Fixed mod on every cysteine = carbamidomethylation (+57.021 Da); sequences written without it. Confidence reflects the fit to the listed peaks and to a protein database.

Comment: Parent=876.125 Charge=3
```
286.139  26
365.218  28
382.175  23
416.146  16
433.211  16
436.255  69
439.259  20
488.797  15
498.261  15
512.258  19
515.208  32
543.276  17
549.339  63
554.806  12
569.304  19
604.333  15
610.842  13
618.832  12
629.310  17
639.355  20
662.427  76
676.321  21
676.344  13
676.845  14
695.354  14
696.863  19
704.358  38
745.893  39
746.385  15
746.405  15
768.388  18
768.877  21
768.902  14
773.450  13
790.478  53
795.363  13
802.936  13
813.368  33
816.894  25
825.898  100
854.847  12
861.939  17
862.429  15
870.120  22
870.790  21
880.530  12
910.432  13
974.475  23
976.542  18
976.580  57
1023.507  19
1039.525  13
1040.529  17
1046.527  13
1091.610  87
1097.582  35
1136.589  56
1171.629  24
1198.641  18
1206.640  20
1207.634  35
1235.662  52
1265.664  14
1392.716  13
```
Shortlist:
- VDAFGWHPIIVN[Deamidated]GQDVSQLLAAFK (85%)
Mods: deamidation on N12; Elemental formula: C123H184N30O34; Backbone bonds with an ion: 18 of 23; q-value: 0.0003; Precursor neutral mass: 2625.353 Da; Order taken from the database: V1-D2, G5-W6, N12-G13, A22-K24
Peaks accounted for:
| m/z | ion |
|---|---|
| 365.218 | y3 |
| 436.255 | y4 |
| 549.339 | y5 |
| 662.427 | y6 |
| 790.478 | y7 |
| 439.259 | y8^2+ |
| 976.580 | y9 |
| 488.797 | y9^2+ |
| 1091.610 | y10 |
| 745.893 | y14^2+ |
| 1097.582 | y20^2+ |
| 1206.640 | y22^2+ |
| 286.139 | b3 |
| 433.211 | b4 |
| 676.321 | b6 |
| 813.368 | b7 |
| 910.432 | b8 |
| 1023.507 | b9 |
| 512.258 | b9^2+ |
| 1136.589 | b10 |
| 1235.662 | b11 |
| 704.358 | b13^2+ |
| 768.388 | b14^2+ |
| 825.898 | b15^2+ |
| 1039.525 | b19^2+ |
| 773.450 | y7-17 |
| 795.363 | b7-18 |
| 695.354 | b13-18^2+ |
| 816.894 | b15-18^2+ |
| 974.475 | b18-17^2+ |
| 870.120 | precursor-18^3+ |

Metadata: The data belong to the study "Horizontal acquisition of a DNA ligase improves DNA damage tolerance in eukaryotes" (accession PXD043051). The sample derives from Adineta vaga. Recorded for this sample: material: whole animal soluble protein extract. For digestion, trypsin was used. The spectra were recorded on timsTOF Pro.